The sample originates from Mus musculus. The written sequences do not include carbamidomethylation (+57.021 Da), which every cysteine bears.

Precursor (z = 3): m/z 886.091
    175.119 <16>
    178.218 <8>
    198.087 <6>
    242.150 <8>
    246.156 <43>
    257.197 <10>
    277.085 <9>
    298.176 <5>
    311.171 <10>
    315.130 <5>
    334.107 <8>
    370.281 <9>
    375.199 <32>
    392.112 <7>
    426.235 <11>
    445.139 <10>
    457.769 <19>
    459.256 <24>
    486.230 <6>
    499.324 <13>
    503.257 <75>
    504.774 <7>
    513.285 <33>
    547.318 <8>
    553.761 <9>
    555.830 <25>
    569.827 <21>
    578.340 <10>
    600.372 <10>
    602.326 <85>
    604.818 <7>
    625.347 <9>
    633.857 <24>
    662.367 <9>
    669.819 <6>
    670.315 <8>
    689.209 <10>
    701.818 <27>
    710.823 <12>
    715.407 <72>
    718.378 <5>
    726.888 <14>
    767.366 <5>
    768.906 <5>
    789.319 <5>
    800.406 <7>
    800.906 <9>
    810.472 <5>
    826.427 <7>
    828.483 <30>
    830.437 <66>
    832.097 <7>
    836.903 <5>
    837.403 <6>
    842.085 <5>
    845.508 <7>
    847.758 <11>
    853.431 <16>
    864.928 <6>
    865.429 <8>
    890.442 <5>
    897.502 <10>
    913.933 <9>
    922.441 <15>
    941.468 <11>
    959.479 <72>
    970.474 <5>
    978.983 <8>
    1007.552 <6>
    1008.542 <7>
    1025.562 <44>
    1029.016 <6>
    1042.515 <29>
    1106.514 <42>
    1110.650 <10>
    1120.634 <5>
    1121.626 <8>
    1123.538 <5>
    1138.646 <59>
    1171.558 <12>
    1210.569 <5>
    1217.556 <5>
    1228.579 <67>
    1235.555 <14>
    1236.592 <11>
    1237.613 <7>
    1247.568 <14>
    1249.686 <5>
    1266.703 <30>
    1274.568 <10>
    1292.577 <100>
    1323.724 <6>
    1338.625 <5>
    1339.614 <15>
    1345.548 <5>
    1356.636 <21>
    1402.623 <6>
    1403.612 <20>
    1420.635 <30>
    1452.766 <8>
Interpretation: KKLETDIS(+79.97)QIQGEM(+15.99)EDIVQEAR [more likely than not]; or KKLET(+79.97)DISQIQGEM(+15.99)EDIVQEAR [less likely]
The doubt is over which residue is modified.
Ion assignments for the first candidate: 175.119 y1+, 246.156 y2+, 375.199 y3+, 503.257 y4+, 602.326 y5+, 830.437 y7+, 959.479 y8+, 1106.514 y9+, 553.761 y9++, 1235.555 y10+, 1292.577 y11+, 1420.635 y12+, 710.823 y12++, 767.366 y13++, 257.197 b2+, 370.281 b3+, 499.324 b4+, 600.372 b5+, 828.483 b7+, 1123.538 b9+, 486.230 y4-NH3+, 941.468 y8-H2O+, 1042.515 y9-CH4SO+, 1171.558 y10-CH4SO+, 1217.556 y10-H2O+, 1228.579 y11-CH4SO+, 1274.568 y11-H2O+, 1356.636 y12-CH4SO+, 1402.623 y12-H2O+, 1403.612 y12-NH3+, 701.818 y12-H2O++, 810.472 b7-H2O+, 897.502 b8-H3PO4+, 1025.562 b9-H3PO4+, 513.285 b9-H3PO4++, 1138.646 b10-H3PO4+, 569.827 b10-H3PO4++, 1266.703 b11-H3PO4+, 633.857 b11-H3PO4++, 1323.724 b12-H3PO4+, 662.367 b12-H3PO4++, 1452.766 b13-H3PO4+, 726.888 b13-H3PO4++, 800.406 b14-H3PO4++, 864.928 b15-H3PO4++, 922.441 b16-H3PO4++, 978.983 b17-H3PO4++, 853.431 precursor-H3PO4+++, 242.150 internal QI, 277.085 internal EM(+15.99), 315.130 internal QGE, 334.107 internal GEM(+15.99), 392.112 internal M(+15.99)ED, 800.906 b14-H3PO4++ iso1, 865.429 b15-H3PO4++ iso1